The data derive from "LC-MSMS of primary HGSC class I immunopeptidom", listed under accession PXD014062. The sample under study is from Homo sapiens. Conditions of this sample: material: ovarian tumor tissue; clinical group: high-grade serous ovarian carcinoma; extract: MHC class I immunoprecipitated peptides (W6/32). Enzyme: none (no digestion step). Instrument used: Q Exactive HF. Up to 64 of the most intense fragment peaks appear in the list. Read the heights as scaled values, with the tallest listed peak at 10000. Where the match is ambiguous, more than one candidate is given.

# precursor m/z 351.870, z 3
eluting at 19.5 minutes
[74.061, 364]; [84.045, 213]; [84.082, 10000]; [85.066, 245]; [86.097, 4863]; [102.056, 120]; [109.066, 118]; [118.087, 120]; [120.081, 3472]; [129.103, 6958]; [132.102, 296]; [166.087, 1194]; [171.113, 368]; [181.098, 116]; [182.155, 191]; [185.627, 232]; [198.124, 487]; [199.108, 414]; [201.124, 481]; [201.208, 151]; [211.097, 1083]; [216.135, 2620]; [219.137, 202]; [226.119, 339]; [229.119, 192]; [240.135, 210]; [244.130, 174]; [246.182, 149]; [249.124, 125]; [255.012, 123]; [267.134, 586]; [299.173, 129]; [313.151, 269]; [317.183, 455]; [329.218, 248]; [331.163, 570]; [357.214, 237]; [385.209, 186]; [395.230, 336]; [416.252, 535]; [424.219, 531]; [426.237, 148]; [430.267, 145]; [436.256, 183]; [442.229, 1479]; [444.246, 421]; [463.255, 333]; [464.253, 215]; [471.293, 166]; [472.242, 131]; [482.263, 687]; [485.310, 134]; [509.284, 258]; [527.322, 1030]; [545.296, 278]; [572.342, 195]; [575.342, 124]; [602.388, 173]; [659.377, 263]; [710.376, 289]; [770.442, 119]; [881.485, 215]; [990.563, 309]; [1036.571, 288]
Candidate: KSKDISKTF
Conf.: 0.99
Not ruled out: none
Elemental formula: C47H80N12O15; Theoretical neutral mass: 1052.5866 Da; Explained intensity: 65%; Cleavages seen: 7 of 8; From protein: Plastin-1 (PLS1, Q14651); Residues: 84-92; Observed mass: 1052.588 Da
Explained peaks: [(74.06, "immonium T"), (84.08, "immonium K-NH3"), (86.10, "immonium L/I"), (120.08, "immonium F"), (166.09, "y1"), (198.12, "b2-H2O"), (199.11, "b2-NH3"), (216.14, "b2"), (249.12, "y2-H2O"), (267.13, "y2"), (299.17, "int SKT-H2O"), (313.15, "int SKD-H2O"), (317.18, "int SKT"), (329.22, "int ISK"), (331.16, "int SKD"), (357.21, "int KDI"), (395.23, "y3"), (430.27, "int ISKT"), (442.23, "b4-NH3"), (444.25, "int SKDI"), (463.26, "y8^2"), (464.25, "y4-H2O"), (482.26, "y4"), (572.34, "b5"), (659.38, "b6"), (710.38, "y6"), (770.44, "b7-NH3")]